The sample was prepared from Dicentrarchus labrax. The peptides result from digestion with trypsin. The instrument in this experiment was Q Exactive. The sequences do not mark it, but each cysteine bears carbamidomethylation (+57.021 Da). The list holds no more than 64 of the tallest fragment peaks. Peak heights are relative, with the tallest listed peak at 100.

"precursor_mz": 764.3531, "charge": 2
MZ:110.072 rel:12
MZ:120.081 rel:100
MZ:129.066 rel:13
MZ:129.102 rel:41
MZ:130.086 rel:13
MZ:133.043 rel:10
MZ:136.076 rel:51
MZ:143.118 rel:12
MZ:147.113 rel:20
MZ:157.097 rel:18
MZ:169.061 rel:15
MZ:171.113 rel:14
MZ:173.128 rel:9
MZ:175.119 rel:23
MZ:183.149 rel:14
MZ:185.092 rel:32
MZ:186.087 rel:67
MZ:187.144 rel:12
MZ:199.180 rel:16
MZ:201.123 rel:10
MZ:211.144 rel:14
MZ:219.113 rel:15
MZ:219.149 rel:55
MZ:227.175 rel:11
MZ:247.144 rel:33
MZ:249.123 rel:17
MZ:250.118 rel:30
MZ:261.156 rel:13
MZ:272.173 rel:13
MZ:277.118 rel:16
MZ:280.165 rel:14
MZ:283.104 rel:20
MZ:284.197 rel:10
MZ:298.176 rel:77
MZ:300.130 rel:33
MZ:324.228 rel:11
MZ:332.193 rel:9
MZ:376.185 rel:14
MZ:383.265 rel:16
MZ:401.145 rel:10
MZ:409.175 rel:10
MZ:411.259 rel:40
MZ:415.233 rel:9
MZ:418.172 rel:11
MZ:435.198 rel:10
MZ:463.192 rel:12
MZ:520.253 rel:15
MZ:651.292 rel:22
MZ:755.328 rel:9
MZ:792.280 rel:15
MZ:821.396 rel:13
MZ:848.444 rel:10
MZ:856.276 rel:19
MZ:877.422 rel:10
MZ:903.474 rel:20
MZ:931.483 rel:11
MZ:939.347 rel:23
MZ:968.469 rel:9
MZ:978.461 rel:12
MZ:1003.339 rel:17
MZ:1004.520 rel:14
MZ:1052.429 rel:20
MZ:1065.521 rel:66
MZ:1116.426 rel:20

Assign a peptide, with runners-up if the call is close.
GQNYPFGIMGMANK - 0.90

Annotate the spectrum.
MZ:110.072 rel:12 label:unassigned
MZ:120.081 rel:100 label:imm F
MZ:129.066 rel:13 label:unassigned
MZ:129.102 rel:41 label:y1-H2O
MZ:130.086 rel:13 label:y1-NH3
MZ:133.043 rel:10 label:unassigned
MZ:136.076 rel:51 label:imm Y
MZ:143.118 rel:12 label:unassigned
MZ:147.113 rel:20 label:y1
MZ:157.097 rel:18 label:unassigned
MZ:169.061 rel:15 label:b2-NH3
MZ:171.113 rel:14 label:unassigned
MZ:173.128 rel:9 label:unassigned
MZ:175.119 rel:23 label:unassigned
MZ:183.149 rel:14 label:unassigned
MZ:185.092 rel:32 label:unassigned
MZ:186.087 rel:67 label:b2
MZ:187.144 rel:12 label:unassigned
MZ:199.180 rel:16 label:unassigned
MZ:201.123 rel:10 label:unassigned
MZ:211.144 rel:14 label:unassigned
MZ:219.113 rel:15 label:unassigned
MZ:219.149 rel:55 label:unassigned
MZ:227.175 rel:11 label:unassigned
MZ:247.144 rel:33 label:unassigned
MZ:249.123 rel:17 label:unassigned
MZ:250.118 rel:30 label:unassigned
MZ:261.156 rel:13 label:y2
MZ:272.173 rel:13 label:unassigned
MZ:277.118 rel:16 label:unassigned
MZ:280.165 rel:14 label:unassigned
MZ:283.104 rel:20 label:b3-NH3
MZ:284.197 rel:10 label:unassigned
MZ:298.176 rel:77 label:unassigned
MZ:300.130 rel:33 label:b3
MZ:324.228 rel:11 label:unassigned
MZ:332.193 rel:9 label:y3
MZ:376.185 rel:14 label:unassigned
MZ:383.265 rel:16 label:unassigned
MZ:401.145 rel:10 label:unassigned
MZ:409.175 rel:10 label:unassigned
MZ:411.259 rel:40 label:unassigned
MZ:415.233 rel:9 label:internal PFGI
MZ:418.172 rel:11 label:unassigned
MZ:435.198 rel:10 label:a4
MZ:463.192 rel:12 label:b4
MZ:520.253 rel:15 label:y5
MZ:651.292 rel:22 label:y6
MZ:755.328 rel:9 label:unassigned
MZ:792.280 rel:15 label:unassigned
MZ:821.396 rel:13 label:y8
MZ:848.444 rel:10 label:unassigned
MZ:856.276 rel:19 label:unassigned
MZ:877.422 rel:10 label:b8
MZ:903.474 rel:20 label:unassigned
MZ:931.483 rel:11 label:unassigned
MZ:939.347 rel:23 label:unassigned
MZ:968.469 rel:9 label:y9
MZ:978.461 rel:12 label:unassigned
MZ:1003.339 rel:17 label:unassigned
MZ:1004.520 rel:14 label:unassigned
MZ:1052.429 rel:20 label:unassigned
MZ:1065.521 rel:66 label:y10
MZ:1116.426 rel:20 label:unassigned